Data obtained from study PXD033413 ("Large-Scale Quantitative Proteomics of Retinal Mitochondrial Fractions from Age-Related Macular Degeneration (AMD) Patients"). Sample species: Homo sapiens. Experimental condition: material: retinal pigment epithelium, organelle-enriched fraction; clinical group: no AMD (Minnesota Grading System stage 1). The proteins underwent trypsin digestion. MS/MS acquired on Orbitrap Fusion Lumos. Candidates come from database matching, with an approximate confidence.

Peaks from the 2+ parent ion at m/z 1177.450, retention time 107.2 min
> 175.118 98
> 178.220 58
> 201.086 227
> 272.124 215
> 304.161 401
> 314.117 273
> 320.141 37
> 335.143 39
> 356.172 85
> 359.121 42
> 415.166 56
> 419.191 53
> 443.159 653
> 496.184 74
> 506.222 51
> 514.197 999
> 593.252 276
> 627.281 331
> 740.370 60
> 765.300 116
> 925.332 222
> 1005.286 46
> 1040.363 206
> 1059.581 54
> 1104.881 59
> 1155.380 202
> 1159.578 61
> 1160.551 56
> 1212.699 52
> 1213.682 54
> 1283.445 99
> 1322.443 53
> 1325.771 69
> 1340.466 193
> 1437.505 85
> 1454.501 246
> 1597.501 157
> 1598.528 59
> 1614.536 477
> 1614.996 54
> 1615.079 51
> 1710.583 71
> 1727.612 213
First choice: C(pyrocam)VAEALLC(cam)NGQDDC(cam)GDSSDER
Match probability: 0.70
Peak annotations:
ion	m/z
y1	175.118
internal-AE	201.086
internal-AEA	272.124
y2	304.161
b3	314.117
internal-QDD	359.121
a4	415.166
y3	419.191
b4	443.159
b5-H2O	496.184
y4	506.222
b5	514.197
y5	593.252
b6	627.281
b7	740.370
y7	765.300
y8	925.332
y9	1040.363
y10	1155.380
y11	1283.445
y12-H2O	1322.443
y12	1340.466
y13	1454.501
y14-NH3	1597.501
y14	1614.536
y15-NH3	1710.583
y15	1727.612